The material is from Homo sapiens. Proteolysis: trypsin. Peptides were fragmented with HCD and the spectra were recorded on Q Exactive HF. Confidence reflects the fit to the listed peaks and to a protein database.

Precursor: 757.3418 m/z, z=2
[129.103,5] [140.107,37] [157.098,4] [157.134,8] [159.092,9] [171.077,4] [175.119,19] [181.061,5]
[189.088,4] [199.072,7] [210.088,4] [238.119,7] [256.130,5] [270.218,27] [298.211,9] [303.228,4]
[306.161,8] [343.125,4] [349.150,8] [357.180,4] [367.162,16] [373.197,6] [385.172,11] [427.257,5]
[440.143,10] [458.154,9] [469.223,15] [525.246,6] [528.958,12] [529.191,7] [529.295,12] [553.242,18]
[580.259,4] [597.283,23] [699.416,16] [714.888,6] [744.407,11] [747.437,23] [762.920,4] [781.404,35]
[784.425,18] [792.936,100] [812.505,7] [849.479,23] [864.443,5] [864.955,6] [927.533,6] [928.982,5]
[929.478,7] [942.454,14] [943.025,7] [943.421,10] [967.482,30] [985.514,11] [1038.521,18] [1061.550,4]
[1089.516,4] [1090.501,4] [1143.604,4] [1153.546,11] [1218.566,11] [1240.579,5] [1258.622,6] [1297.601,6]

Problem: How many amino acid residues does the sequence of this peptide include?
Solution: It contains 12 residues.

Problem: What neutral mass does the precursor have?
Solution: Result 1512.669 Da; calc: (m/z − 1.00728) × 2.

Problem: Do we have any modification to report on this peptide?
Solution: Yes, it is modified: propionylation on K8.

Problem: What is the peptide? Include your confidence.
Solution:
1. ESGSDAWK(prop)QYMR (90%)

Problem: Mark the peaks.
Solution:
y_5 781.40
y_6 967.48
y_4 597.28
y_1 175.12
y_7 1038.52
y_3 469.22
y_8 1153.55
b_5-H2O 458.15
imm(W) 159.09
y_2 306.16
b_2-H2O 199.07
b_6-H2O 529.19
y_10 1297.60
y_9 1240.58
a_2 189.09
b_4-H2O 343.13
y_4-NH3 580.26

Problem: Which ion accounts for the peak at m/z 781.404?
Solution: m/z 781.404 is due to y_5, that is, the last 5 residues (KQYMR), charge 1+.

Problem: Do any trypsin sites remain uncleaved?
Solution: Count: 0.